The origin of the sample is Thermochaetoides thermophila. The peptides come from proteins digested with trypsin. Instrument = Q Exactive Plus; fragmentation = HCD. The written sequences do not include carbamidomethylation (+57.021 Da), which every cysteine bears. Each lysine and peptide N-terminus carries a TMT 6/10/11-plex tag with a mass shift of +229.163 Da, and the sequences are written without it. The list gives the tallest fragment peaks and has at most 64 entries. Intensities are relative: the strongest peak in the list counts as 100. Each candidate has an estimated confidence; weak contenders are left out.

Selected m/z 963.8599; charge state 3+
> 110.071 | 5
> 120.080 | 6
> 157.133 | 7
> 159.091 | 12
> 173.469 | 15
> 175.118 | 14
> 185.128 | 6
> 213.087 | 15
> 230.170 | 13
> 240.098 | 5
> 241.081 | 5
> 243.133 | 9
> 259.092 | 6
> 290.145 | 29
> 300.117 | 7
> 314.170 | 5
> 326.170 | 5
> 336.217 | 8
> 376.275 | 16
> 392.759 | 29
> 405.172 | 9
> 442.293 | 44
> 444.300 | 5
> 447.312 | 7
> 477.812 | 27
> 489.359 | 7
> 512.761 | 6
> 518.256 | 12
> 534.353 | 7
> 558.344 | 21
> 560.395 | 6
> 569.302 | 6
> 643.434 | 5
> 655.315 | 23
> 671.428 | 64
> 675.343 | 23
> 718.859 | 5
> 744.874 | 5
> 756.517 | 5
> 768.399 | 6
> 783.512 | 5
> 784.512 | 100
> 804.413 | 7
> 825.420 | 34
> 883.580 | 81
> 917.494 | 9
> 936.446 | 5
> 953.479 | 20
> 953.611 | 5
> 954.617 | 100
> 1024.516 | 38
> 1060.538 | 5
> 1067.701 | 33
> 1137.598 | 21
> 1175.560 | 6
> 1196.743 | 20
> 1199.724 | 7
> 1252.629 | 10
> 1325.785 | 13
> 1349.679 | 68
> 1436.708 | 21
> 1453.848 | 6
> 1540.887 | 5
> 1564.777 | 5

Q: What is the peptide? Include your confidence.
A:
* TLNLLVAIEEQSPDIAQGLHLDDR, probability 0.90

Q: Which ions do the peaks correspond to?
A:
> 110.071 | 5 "Imm-H"
> 120.080 | 6 "unknown"
> 157.133 | 7 "AI-CO internal"
> 159.091 | 12 "unknown"
> 173.469 | 15 "unknown"
> 175.118 | 14 "y_1"
> 185.128 | 6 "AI internal"
> 213.087 | 15 "PD internal"
> 230.170 | 13 "intact tag"
> 240.098 | 5 "unknown"
> 241.081 | 5 "EE-H2O internal"
> 243.133 | 9 "IE internal"
> 259.092 | 6 "EE internal"
> 290.145 | 29 "y_2"
> 300.117 | 7 "SPD internal"
> 314.170 | 5 "AIE internal"
> 326.170 | 5 "PDI internal"
> 336.217 | 8 "unknown"
> 376.275 | 16 "unknown"
> 392.759 | 29 "unknown"
> 405.172 | 9 "y_3"
> 442.293 | 44 "unknown"
> 444.300 | 5 "b_2"
> 447.312 | 7 "unknown"
> 477.812 | 27 "unknown"
> 489.359 | 7 "unknown"
> 512.761 | 6 "y_9^2+"
> 518.256 | 12 "y_4"
> 534.353 | 7 "unknown"
> 558.344 | 21 "b_3"
> 560.395 | 6 "unknown"
> 569.302 | 6 "y_10^2+"
> 643.434 | 5 "a_4"
> 655.315 | 23 "y_5"
> 671.428 | 64 "b_4"
> 675.343 | 23 "y_12^2+"
> 718.859 | 5 "y_13^2+"
> 744.874 | 5 "unknown"
> 756.517 | 5 "a_5"
> 768.399 | 6 "y_6"
> 783.512 | 5 "unknown"
> 784.512 | 100 "b_5"
> 804.413 | 7 "unknown"
> 825.420 | 34 "y_7"
> 883.580 | 81 "b_6"
> 917.494 | 9 "unknown"
> 936.446 | 5 "y_8-NH3"
> 953.479 | 20 "y_8"
> 953.611 | 5 "unknown"
> 954.617 | 100 "b_7"
> 1024.516 | 38 "y_9"
> 1060.538 | 5 "unknown"
> 1067.701 | 33 "b_8"
> 1137.598 | 21 "y_10"
> 1175.560 | 6 "unknown"
> 1196.743 | 20 "b_9"
> 1199.724 | 7 "unknown"
> 1252.629 | 10 "y_11"
> 1325.785 | 13 "b_10"
> 1349.679 | 68 "y_12"
> 1436.708 | 21 "y_13"
> 1453.848 | 6 "b_11"
> 1540.887 | 5 "b_12"
> 1564.777 | 5 "y_14"